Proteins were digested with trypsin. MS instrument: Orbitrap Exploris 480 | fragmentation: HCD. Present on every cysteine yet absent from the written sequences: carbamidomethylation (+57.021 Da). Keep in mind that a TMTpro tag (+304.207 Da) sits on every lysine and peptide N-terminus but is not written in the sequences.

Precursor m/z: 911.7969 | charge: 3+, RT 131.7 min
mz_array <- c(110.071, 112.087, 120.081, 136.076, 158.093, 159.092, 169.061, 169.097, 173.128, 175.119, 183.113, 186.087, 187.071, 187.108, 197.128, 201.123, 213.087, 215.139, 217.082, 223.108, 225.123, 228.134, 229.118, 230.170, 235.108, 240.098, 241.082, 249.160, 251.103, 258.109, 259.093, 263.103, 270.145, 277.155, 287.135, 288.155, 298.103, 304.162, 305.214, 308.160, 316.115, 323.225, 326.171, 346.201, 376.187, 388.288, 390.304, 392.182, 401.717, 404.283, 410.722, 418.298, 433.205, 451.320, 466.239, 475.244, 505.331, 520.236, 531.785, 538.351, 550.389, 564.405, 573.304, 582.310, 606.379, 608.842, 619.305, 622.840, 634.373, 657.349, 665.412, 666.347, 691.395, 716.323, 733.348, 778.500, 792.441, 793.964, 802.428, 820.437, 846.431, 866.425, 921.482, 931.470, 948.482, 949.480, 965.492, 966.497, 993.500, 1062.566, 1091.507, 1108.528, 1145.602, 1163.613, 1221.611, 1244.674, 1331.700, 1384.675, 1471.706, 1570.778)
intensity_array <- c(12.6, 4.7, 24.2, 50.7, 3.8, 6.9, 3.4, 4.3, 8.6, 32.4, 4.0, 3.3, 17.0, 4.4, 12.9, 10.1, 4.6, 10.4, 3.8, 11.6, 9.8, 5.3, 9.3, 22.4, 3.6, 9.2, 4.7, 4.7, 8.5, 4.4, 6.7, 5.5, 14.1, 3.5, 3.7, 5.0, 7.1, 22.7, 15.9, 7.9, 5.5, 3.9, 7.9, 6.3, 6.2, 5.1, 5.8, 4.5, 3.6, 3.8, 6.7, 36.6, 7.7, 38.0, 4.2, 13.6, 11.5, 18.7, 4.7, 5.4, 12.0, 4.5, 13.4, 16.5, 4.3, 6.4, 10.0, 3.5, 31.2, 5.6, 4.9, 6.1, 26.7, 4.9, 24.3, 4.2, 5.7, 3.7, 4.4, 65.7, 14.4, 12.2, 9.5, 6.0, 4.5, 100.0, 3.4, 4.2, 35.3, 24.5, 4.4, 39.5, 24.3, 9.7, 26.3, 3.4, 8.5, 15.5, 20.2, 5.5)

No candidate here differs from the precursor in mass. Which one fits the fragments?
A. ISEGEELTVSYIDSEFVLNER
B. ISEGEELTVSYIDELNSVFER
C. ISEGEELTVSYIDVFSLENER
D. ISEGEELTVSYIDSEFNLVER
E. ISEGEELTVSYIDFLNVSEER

Answer: E
Totals of matched b and y ions: 16 for A, 17 for B, 16 for C, 16 for D and 21 for E.

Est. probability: 0.99
Ions assigned:
* 112.087 = imm(R-NH3)
* 120.081 = imm(F)
* 136.076 = imm(Y)
* 158.093 = y1-NH3
* 169.061 = internal-EG-H2O
* 169.097 = internal-VS-H2O
* 173.128 = internal-TV-CO
* 175.119 = y1
* 183.113 = internal-TV-H2O
* 187.071 = internal-EG
* 187.108 = internal-VS
* 197.128 = internal-LT-H2O
* 201.123 = internal-TV
* 215.139 = internal-LT
* 217.082 = internal-SE
* 223.108 = internal-SY-CO
* 228.134 = internal-LN
* 229.118 = internal-ID
* 235.108 = internal-DF-CO
* 241.082 = internal-EE-H2O
* 249.160 = internal-YI-CO
* 251.103 = internal-SY
* 259.093 = internal-EE
* 263.103 = internal-DF
* 270.145 = internal-TVS-H2O
* 277.155 = internal-YI
* 287.135 = y2-NH3
* 288.155 = internal-TVS
* 298.103 = internal-EGE-H2O
* 304.162 = y2
* 305.214 = cleaved tag
* 316.115 = internal-EGE
* 376.187 = internal-IDF
* 390.304 = a1
* 392.182 = internal-YID
* 418.298 = b1
* 433.205 = y3
* 505.331 = b2
* 520.236 = y4
* 606.379 = a3
* 619.305 = y5
* 634.373 = b3
* 691.395 = b4
* 716.323 = y6-NH3
* 733.348 = y6
* 792.441 = a5
* 802.428 = b5-H2O
* 820.437 = b5
* 846.431 = y7
* 921.482 = a6
* 931.470 = b6-H2O
* 949.480 = b6
* 993.500 = y8
* 1062.566 = b7
* 1091.507 = y9-NH3
* 1108.528 = y9
* 1145.602 = b8-H2O
* 1163.613 = b8
* 1221.611 = y10
* 1244.674 = b9-H2O
* 1331.700 = b10-H2O
* 1384.675 = y11
* 1471.706 = y12
* 1570.778 = y13